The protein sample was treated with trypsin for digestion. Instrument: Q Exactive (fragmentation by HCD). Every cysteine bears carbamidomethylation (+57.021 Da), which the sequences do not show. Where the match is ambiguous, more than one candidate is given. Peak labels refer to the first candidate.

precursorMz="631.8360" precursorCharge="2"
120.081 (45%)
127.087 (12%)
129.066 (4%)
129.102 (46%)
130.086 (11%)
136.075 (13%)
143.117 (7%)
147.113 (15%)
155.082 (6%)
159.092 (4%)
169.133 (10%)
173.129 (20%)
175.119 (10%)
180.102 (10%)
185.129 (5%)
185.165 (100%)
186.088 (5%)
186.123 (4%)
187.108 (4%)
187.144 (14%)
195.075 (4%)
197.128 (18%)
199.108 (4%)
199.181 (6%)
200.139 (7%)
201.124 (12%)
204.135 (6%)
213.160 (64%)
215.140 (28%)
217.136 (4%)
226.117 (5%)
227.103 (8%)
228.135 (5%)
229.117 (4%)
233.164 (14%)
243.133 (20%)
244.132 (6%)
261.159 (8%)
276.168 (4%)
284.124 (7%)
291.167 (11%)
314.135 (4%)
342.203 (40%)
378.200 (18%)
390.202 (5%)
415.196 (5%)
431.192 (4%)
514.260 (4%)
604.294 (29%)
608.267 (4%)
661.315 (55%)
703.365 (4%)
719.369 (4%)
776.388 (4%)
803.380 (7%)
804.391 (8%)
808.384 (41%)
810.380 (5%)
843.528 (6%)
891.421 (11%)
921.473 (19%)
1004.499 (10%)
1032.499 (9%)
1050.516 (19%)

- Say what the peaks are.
  Imm-F 120.081
internal-GP-28 127.087
y1-18 129.102
y1-17 130.086
y1 147.113
internal-GP 155.082
a2 185.165
y2-18 186.123
y2-17 187.108
internal-PE-28 199.108
y2 204.135
b2 213.160
internal-IE-28 215.140
internal-PE 227.103
internal-IF-28 233.164
internal-IE 243.133
internal-IF 261.159
internal-GPE 284.124
y3 291.167
internal-PES 314.135
b3 342.203
y4 378.200
internal-EIF 390.202
internal-FGPE 431.192
y6 604.294
y7 661.315
y8 808.384
y9 921.473
y10-18 1032.499
y10 1050.516

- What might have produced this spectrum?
  VIEIFGPESSGK
Probability correct: 99%

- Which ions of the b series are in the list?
  b2 and b3.